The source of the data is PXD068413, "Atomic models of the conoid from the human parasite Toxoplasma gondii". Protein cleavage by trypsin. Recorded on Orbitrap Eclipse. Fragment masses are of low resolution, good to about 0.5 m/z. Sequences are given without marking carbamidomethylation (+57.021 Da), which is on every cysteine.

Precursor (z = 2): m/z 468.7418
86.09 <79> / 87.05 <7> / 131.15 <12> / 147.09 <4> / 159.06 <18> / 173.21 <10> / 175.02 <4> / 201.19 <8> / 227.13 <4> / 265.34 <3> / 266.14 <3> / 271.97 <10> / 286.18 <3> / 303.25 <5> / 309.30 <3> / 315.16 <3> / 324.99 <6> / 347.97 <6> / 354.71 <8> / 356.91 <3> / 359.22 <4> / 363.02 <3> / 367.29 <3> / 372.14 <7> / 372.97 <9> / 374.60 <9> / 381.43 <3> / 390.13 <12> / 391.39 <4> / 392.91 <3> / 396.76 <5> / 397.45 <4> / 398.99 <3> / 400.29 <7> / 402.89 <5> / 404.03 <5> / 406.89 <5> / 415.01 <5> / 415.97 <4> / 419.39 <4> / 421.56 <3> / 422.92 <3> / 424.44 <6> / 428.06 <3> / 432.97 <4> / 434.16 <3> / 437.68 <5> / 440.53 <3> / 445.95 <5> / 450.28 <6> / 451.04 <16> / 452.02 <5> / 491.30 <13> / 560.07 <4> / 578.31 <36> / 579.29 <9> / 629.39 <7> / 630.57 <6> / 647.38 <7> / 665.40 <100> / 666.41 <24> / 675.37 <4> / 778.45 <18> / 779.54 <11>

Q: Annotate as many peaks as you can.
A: y3 +AGR 303.25, y4 +S 390.13, y5 +T 491.30, y6 +S 578.31, y7 +S 665.40, y8 +I 778.45, b2 +SA 159.06, b4 +IS 359.22, y3-NH3 286.18, y7-H2O 647.38, a2 131.15, imm. L/I 86.09, y6 13C 579.29, y7 13C 666.41, y8 13C 779.54

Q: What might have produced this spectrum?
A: SAISSTSAGR, secure, 99%

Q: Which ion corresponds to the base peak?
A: At m/z 665.40 the ion is y7, which denotes the last 7 residues (SSTSAGR), charge 1+.

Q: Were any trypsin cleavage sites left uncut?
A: No missed sites.

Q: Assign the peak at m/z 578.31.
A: The identity of the m/z 578.31 peak is y6: the last 6 residues (STSAGR), charge 1+.

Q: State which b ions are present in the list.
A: b2 and b4.